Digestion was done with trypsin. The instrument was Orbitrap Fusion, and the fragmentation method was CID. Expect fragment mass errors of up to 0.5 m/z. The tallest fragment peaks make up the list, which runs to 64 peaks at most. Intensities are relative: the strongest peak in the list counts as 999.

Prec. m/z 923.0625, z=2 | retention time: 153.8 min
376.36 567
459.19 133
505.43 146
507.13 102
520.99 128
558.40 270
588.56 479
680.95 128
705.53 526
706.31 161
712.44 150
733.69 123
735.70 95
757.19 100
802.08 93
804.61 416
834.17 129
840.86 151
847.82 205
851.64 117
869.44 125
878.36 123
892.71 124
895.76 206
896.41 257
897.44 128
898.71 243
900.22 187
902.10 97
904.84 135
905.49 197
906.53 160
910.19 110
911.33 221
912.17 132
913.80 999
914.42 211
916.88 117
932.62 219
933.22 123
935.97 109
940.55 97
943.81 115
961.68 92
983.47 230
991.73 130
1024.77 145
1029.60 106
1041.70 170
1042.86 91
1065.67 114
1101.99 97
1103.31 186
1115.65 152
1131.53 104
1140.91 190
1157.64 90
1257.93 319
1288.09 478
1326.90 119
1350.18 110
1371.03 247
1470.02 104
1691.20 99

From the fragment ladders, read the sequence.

Precursor m/z 923.0625 at 2+ works out to 1844.110 Da neutral mass.

y series, C-terminal end first, starting from the mass of water plus a proton (19.018):
y1 376.36: +357.34 = K(+229.16)
y3 588.56: +212.20 = tentatively D + P, or L/I + V, order unknown
y ion 913.80: +325.24 = an unresolved gap
y ion 1041.70: +127.90 = Q
y ion 1140.91: +99.21 = V
y ion 1288.09: +147.18 = F
Delta mass, final y ion to intact peptide (MH+): 557.03 = an unresolved gap

b series from the N-terminal end, starting value H+ (1.007):
b ion 459.19: +458.18 = tentatively D + N, or Q + T, after taking off the terminal +229.16, order unknown
b ion 558.40: +99.21 = V
b ion 705.53: +147.13 = F
b ion 804.61: +99.08 = V
b ion 932.62: +128.01 = Q
b ion 1029.60: +96.98 = P
b ion 1257.93: +228.33 = tentatively D + L/I, or E + V, or M + P, or N + N, order unknown
b ion 1371.03: +113.10 = L/I
b ion 1470.02: +98.99 = V
Subtracting water and the last b ion from MH+: 357.09 = K(+229.16)

These steps get as far as [gap 458.18]VFVQP[gap 228.33]LVK[+229.1629], leaving the gaps open. L = Leu or Ile.

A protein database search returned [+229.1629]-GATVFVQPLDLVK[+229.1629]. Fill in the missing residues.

The gap of 458.18 is [+229.1629]-GAT, calculated 458.269.
The gap of 228.33 is LD, calculated 228.111.
Total: 1844.118 Da calculated, 1844.110 Da from the precursor.

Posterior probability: 99%
Interpreted peaks:
376.36  y1+
459.19  b3+
558.40  b4+
588.56  y3+
705.53  b5+
804.61  b6+
895.76  y6-H2O+
913.80  y6+
914.42  prec-H2O++
932.62  b7+
1024.77  y7-NH3+
1029.60  b8+
1041.70  y7+
1042.86  y7+ isotope
1140.91  y8+
1257.93  b10+
1288.09  y9+
1371.03  b11+
1470.02  b12+